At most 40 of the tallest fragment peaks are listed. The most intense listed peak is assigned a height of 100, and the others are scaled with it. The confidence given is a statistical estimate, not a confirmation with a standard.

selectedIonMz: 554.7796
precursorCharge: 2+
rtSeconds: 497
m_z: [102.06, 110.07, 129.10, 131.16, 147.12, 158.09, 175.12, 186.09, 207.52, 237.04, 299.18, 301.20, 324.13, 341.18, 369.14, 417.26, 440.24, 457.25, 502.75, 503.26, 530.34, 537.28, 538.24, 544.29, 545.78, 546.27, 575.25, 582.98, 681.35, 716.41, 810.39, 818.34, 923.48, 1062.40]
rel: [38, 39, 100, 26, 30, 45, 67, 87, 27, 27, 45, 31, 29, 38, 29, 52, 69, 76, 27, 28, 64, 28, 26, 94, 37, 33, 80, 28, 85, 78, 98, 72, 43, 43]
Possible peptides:
  NAIEHSPAGGR: confident, 99%
Molecular formula: C45H73N17O16 | Calculated monoisotopic mass: 1107.5421 Da | Matched intensity: 48% | Cleavages seen: 6 of 10 | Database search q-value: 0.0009 | Protein match: histidine kinase (C3Y92_06945, A0A4P6HJF4) | Location: 289-299
Assigned peaks: imm(E) 102.06; imm(H) 110.07; a2+ 158.09; y1+ 175.12; b2+ 186.09; b3+ 299.18; y7++ 341.18; y5+ 457.25; y6+ 544.29; parent-H2O++ 545.78; parent-NH3++ 546.27; y7+ 681.35; y8+ 810.39; y9+ 923.48
Probably co-isolated: TRSDDQDEDAINKR [z=3] - y3+ 417.26; y4+ 530.34; b5+ 575.25; y6+ 716.41; b7+ 818.34; b9+ 1062.40

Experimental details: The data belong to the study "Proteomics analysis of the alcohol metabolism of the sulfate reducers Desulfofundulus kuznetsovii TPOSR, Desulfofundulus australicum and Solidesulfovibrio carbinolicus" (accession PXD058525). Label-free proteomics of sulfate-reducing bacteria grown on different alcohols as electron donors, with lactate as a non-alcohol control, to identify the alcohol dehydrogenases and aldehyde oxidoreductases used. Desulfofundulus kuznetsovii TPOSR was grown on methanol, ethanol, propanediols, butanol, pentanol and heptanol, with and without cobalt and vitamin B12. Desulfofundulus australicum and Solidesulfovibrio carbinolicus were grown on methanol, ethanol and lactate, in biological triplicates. Experimental condition: material: cells; genotype: wild type; treatment: electron donor: methanol; dose: 20 mM; medium: sulfate basal medium with cobalt and vitamin B12; time: mid-exponential phase. Enzyme used for proteolysis: trypsin. The spectra come from Orbitrap Exploris 480, and fragmentation was by HCD.